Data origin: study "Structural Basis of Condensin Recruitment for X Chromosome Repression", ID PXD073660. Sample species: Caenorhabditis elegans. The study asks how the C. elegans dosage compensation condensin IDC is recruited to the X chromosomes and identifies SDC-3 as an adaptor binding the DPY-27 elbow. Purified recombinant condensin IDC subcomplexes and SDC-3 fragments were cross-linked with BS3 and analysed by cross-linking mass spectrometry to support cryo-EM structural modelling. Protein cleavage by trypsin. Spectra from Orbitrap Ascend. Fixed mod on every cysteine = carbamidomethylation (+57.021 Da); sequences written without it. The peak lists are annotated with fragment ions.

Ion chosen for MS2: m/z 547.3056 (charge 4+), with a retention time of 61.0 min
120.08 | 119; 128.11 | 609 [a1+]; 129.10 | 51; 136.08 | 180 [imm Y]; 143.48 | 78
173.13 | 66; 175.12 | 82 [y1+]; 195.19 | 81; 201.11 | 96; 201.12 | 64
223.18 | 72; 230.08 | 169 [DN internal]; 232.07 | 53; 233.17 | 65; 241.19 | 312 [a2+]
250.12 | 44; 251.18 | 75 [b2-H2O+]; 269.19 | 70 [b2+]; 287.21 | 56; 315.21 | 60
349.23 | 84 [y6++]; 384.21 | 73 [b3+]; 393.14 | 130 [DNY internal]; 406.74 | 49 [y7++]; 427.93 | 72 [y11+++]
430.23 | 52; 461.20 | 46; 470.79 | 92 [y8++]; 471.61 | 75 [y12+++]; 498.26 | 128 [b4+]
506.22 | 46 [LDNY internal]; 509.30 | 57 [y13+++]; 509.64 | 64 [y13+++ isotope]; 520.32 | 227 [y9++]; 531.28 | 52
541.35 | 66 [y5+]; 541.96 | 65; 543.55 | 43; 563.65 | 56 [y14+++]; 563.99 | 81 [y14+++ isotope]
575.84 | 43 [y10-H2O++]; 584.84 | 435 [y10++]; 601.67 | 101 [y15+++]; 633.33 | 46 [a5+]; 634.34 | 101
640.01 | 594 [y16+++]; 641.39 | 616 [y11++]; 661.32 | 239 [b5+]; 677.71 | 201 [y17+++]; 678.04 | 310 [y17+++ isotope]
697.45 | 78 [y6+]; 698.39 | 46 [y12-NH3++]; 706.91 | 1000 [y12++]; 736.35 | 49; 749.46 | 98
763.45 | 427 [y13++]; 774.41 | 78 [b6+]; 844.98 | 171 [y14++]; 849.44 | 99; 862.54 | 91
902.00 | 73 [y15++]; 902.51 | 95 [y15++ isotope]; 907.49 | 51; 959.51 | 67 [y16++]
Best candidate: [+42.0106]-ILDNYLMLEVKDRPVIGR
Est. probability: 0.70
Observed mass: 2185.193 Da